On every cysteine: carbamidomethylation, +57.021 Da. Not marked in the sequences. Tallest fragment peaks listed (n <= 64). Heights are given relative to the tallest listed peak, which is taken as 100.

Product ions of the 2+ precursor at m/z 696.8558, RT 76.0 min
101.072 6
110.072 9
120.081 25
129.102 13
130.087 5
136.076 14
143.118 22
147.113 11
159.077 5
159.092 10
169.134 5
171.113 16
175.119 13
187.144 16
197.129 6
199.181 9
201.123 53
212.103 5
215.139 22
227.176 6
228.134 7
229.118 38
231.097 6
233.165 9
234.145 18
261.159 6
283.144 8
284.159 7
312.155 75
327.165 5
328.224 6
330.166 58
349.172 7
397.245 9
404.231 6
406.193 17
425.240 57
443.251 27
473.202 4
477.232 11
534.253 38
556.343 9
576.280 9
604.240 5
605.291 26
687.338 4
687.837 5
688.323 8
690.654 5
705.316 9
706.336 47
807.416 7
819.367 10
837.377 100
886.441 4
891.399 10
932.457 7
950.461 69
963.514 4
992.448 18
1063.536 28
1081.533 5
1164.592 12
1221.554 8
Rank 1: DLTLIMTAGAGDSK
How sure: 99%
Mods: none; Elemental formula: C58H101N15O22S; Precursor mass error: +0.3 ppm; Cleavages seen: 12 of 13; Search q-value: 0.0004; Measured neutral mass: 1391.697 Da
Peak assignments: y1 147.113, y2 234.145, y3 349.172, y4 406.193, y5 477.232, y6 534.253, y7 605.291, y8 706.336, y9 837.377, y10 950.461, y11 1063.536, y12 1164.592, b2 229.118, b3 330.166, b4 443.251, y1-H2O 129.102, y1-NH3 130.087, y8-H2O 688.323, y9-H2O 819.367, y10-H2O 932.457, b3-H2O 312.155, b4-H2O 425.240, a2 201.123, LT-CO internal 187.144, LT-H2O internal 197.129, LI-CO internal 199.181, LT internal 215.139, LI internal 227.176, LTL internal 328.224

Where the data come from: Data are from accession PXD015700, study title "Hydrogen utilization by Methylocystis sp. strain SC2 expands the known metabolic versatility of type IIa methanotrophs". Source species: Methylocystis hydrogenophila. Proteins were proteolysed with trypsin. Recorded on Q Exactive.